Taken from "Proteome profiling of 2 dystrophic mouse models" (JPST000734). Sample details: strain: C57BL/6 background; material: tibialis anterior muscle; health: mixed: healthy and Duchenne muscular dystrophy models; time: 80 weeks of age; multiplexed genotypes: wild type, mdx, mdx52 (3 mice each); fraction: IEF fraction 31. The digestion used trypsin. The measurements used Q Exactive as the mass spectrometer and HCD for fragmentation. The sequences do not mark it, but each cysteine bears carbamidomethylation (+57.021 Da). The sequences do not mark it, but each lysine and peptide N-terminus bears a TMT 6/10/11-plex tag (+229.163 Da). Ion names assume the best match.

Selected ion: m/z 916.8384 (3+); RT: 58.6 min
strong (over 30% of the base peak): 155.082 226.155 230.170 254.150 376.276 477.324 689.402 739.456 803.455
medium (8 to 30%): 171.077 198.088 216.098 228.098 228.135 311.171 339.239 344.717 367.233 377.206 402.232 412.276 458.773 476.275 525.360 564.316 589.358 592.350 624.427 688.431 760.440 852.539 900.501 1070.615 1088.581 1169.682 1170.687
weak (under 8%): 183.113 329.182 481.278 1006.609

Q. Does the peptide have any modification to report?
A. Yes. Mods: oxidation on M1 and oxidation on M17.

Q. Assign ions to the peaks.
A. 155.08 internal PG, 198.09 internal NT-H2O, 216.10 internal NT, 228.14 internal IN, 230.17 intact tag, 254.15 internal PGV, 311.17 internal INT-H2O, 329.18 internal INT, 367.23 internal LPGV, 376.28 y1, 377.21 b1, 412.28 b2-CH4SO, 476.28 b2, 477.32 y2, 481.28 internal PGVIN, 525.36 b3-CH4SO, 589.36 b3, 592.35 y3, 624.43 b4-CH4SO, 688.43 b4, 689.40 y4, 739.46 b5-CH4SO, 760.44 y5, 803.46 b5, 852.54 b6-CH4SO, 900.50 y7-CH4SO, 1006.61 b8-CH4SO, 1070.62 b8, 1088.58 y9-CH4SO, 1169.68 b9, 1170.69 b9 isotope

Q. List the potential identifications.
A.
1) M(ox)VLVDLPGVINTVTSGM(ox)APDTK	0.99

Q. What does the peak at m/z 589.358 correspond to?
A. That peak, m/z 589.358, is b3: the first 3 residues (MVL), charge 1+.

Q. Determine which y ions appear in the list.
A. y1, y2, y3, y4 and y5.

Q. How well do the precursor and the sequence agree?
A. Calculated m/z: 916.8358; error: +2.9 ppm.